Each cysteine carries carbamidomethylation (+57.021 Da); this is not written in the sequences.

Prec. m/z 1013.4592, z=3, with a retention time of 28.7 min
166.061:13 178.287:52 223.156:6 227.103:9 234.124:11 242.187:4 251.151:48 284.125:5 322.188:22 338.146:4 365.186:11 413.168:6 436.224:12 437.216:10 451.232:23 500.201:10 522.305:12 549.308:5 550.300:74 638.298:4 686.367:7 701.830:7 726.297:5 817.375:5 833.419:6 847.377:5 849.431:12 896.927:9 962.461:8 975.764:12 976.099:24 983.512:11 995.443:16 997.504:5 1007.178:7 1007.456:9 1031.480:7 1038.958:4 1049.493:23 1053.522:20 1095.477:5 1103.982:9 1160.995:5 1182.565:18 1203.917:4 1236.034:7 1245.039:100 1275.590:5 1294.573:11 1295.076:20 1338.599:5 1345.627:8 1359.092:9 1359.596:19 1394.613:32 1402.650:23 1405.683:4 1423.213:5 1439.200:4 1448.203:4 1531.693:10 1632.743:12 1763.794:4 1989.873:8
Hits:
* IHAEVPADESPEMTEGYEGFYHLASMK (99%)
Calculated mass: 3037.3474 Da | Matched intensity: 82% | Protein: Peptidase T (pepT, P65804) | Location: 241-267 | Organism: Escherichia coli | Precursor neutral mass: 3037.356 Da
Peak assignments:
1245.039  y22(2+)
550.300  b5
251.151  b2
1394.613  y25(2+)
976.099  y26(3+) M+1
451.232  b4
1402.650  y12
1049.493  b10
322.188  b3
1053.522  y9
1295.076  y23(2+) M+1
1359.596  y24(2+) M+1
1182.565  y10
995.443  y17(2+)
975.764  y26(3+)
522.305  a5
1632.743  y14
436.224  y4
849.431  y7
1294.573  y23(2+)
365.186  y3
437.216  int. HAEV
500.201  int. PADES
1531.693  y13
1359.092  y24(2+)
227.103  int. PE
1007.456  p-18(3+)
1345.627  y11
1989.873  y17
962.461  b9
686.367  y6
1031.480  b10-18
701.830  y12(2+)
1236.034  y22-18(2+)
833.419  b8
413.168  int. PADE
223.156  a2
549.308  y5
847.377  b16(2+)
1160.995  y20(2+)
1275.590  b12
1095.477  b20(2+)
284.125  int. PAD
338.146  int. HAE
1038.958  y18(2+)
638.298  b12(2+)
1763.794  y15

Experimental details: organism=Escherichia coli. The study examines how the 30S ribosomal subunit is recruited to mRNAs by ribosomal protein bS1 and RNA polymerase, combining cryo-EM, single-molecule fluorescence and whole-cell cross-linking mass spectrometry. These runs are peptide size-exclusion fractions of one cross-linked E. coli sample enriched by RNA polymerase (RpoB) pull-down, each injected once or twice. Recorded for this sample: fraction: peptide SEC fraction 6. Proteins were digested with trypsin. Setup: Orbitrap Fusion Lumos, HCD.